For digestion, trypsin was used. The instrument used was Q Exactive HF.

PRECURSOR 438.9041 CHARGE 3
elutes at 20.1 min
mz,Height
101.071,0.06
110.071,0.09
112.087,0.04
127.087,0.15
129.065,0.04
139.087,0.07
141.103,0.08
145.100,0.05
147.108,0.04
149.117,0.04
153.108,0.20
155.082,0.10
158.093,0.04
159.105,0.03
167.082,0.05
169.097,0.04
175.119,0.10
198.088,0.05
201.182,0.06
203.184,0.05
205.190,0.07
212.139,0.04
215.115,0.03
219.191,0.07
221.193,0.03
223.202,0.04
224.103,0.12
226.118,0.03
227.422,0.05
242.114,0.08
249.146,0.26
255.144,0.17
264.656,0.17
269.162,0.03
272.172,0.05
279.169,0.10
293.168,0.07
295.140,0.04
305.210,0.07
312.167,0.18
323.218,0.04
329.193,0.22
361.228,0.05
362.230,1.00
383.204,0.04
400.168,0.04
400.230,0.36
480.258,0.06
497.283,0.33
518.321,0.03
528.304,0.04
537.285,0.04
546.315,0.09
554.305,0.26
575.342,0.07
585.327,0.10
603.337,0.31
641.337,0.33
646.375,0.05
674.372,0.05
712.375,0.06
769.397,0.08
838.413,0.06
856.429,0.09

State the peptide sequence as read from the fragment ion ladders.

The 3+ precursor at m/z 438.9041 corresponds to a neutral mass of 1313.690 Da.

y series from the C-terminal end, starting value H2O + H+ (19.018):
y1 175.119: +156.101 = R
y2 272.172: +97.053 = P
y3 329.193: +57.021 = G
y4 400.230: +71.037 = A
y5 497.283: +97.053 = P
y6 554.305: +57.022 = G
y7 641.337: +87.032 = S
y8 712.375: +71.038 = A
y9 769.397: +57.022 = G
y10 856.429: +87.032 = S
Beyond the last y ion, up to the whole peptide (MH+): 458.27 = a gap that may be G + P, after taking off the terminal +304.21 (this step gives no order)

Beginning at a proton (1.007), read the b ions from the N-terminus:
b1 362.230: +361.223 = G with the terminal +304.21
b3 546.315: +184.085 = a gap that may be P + S (this step gives no order)
b4 603.337: +57.022 = G
b5 674.372: +71.035 = A

Between the cleavages of b 362.230 and y 856.429, by the precursor mass: 97.05 = P

The peptide in the match is [+304.2054]-GPSGASGPAGPR, at 1313.699 Da by calculation.

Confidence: 99%
Fragment ions: 101.071 int GA-CO; 112.087 imm. R-NH3; 127.087 int GP-CO; 129.065 int GA; 141.103 int PA-CO; 155.082 int GP; 158.093 y1-NH3; 169.097 int PA; 175.119 y1; 224.103 int PSG-H2O; 226.118 int GPA; 242.114 int PSG; 249.146 y5++; 255.144 y2-NH3; 272.172 y2; 312.167 y3-NH3; 329.193 y3; 362.230 b1; 383.204 y4-NH3; 400.230 y4; 480.258 y5-NH3; 497.283 y5; 518.321 a3; 528.304 b3-H2O; 537.285 y6-NH3; 546.315 b3; 554.305 y6; 575.342 a4; 585.327 b4-H2O; 603.337 b4; 641.337 y7; 674.372 b5; 712.375 y8; 769.397 y9; 838.413 y10-H2O; 856.429 y10